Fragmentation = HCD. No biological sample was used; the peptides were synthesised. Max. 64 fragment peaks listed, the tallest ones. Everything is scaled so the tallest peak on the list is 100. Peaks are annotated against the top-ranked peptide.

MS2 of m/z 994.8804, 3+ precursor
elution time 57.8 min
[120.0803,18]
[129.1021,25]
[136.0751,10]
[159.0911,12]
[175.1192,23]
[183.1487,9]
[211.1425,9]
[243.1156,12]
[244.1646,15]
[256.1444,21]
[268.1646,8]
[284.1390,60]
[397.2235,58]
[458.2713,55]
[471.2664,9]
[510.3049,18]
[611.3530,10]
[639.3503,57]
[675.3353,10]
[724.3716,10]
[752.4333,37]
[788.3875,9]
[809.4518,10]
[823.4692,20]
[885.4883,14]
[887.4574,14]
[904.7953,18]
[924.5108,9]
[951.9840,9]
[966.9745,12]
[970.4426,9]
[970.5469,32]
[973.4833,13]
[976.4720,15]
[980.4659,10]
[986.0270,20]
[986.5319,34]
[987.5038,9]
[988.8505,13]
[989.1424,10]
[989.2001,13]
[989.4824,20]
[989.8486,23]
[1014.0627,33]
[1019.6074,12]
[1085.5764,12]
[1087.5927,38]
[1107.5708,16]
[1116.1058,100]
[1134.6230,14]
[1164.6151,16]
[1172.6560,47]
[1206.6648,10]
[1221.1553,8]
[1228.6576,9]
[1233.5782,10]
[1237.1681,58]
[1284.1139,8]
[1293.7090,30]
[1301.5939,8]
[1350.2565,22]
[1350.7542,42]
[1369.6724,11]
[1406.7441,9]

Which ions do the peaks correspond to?
120.0803 imm F
159.0911 imm W
175.1192 y1
256.1444 a2
284.1390 b2
397.2235 b3
458.2713 y4
510.3049 b4
611.3530 a5
639.3503 b5
752.4333 b6
788.3875 y7
809.4518 b7
887.4574 y8
970.5469 y18²⁺
986.5319 y9
989.2001 parent-NH3³⁺
1014.0627 y19²⁺
1087.5927 y20²⁺
1116.1058 y21²⁺
1172.6560 y22²⁺
1228.6576 y23-NH3²⁺
1237.1681 y23²⁺
1293.7090 y24²⁺
1350.2565 y25²⁺
1350.7542 y25²⁺+i

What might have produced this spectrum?
PWLLEIGFSPSLLTQSKVVVNTDPVSR
P(correct): 99%

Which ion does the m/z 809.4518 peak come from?
The signal at m/z 809.4518 is annotated b7: the first 7 residues (PWLLEIG), charge 1+.